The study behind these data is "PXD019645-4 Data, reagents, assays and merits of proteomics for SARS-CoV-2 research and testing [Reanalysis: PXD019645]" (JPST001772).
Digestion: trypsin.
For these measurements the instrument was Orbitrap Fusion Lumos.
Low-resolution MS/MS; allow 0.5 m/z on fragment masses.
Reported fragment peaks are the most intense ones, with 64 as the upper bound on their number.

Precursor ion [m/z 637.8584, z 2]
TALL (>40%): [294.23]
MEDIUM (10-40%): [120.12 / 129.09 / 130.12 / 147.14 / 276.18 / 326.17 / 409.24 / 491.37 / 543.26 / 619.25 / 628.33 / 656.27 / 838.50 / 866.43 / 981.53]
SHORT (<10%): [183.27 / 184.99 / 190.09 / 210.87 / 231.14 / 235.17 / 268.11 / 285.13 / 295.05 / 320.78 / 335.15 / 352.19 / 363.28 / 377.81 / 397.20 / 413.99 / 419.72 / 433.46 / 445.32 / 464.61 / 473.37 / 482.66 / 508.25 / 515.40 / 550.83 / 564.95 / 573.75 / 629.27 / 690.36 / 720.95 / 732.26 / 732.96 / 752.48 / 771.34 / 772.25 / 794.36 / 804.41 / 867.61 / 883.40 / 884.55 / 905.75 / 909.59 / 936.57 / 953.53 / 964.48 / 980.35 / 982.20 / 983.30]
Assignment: KREEIPLDFK
Confidence: 99%
Mods: none | Precursor mass error: -0.6 ppm | Explained intensity: 71% | Bond coverage: 7 of 9 | Observed mass: 1273.702 Da | Residues the ladder does not order: P6-L7
Identified fragments: 120.12 -> Imm-F, 129.09 -> y1-H2O+, 147.14 -> y1+, 268.11 -> b2-NH3+, 276.18 -> y2-H2O+, 285.13 -> b2+, 294.23 -> y2+, 397.20 -> b3-NH3+, 409.24 -> y3+, 491.37 -> b8++, 543.26 -> b4+, 573.75 -> y9++, 619.25 -> y5+, 628.33 -> a5+, 656.27 -> b5+, 838.50 -> a7+, 866.43 -> b7+, 867.61 -> b7+ 13C, 953.53 -> a8+, 964.48 -> b8-NH3+, 981.53 -> b8+